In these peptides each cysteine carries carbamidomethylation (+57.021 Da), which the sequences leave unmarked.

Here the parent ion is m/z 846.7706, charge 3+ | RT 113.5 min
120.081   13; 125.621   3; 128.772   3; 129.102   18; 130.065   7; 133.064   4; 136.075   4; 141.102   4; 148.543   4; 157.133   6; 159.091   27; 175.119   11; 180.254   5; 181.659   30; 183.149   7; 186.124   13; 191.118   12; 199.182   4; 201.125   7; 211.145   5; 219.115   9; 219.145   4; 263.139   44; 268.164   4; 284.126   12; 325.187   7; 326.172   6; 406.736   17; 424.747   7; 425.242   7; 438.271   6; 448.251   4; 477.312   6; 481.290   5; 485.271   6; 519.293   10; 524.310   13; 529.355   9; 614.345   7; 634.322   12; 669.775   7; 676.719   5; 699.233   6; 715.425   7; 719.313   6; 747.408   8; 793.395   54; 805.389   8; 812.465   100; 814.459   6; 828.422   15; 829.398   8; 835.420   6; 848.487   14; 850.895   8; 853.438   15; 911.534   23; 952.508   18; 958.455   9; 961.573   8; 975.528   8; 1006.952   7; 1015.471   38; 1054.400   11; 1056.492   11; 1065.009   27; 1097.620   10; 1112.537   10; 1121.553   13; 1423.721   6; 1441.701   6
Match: VGAGPLDTAAVCIDTWVPADALVAR
Estimated confidence: 90%
Other candidates: none in contention
Formula: C112H180N30O35S | Protein's organism: Mycobacterium tuberculosis | Neutral mass: 2537.290 Da | Order taken from the database: V1-A10, I13-T15, P18-D20, A21-A24
Matched peaks: 175.119 y1; 529.355 y5; 812.465 y8; 406.736 y8^2; 911.534 y9; 1097.620 y10; 853.438 b10; 952.508 b11; 1112.537 b12; 1441.701 b15; 835.420 b10-H2O; 129.102 a2; 268.164 internal-GPL; 284.126 internal-PAD; 326.172 internal-PLD; 159.091 immonium W

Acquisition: The material is from Mycobacterium tuberculosis H37Rv. The enzyme used for digestion was trypsin. The instrument was Orbitrap Eclipse.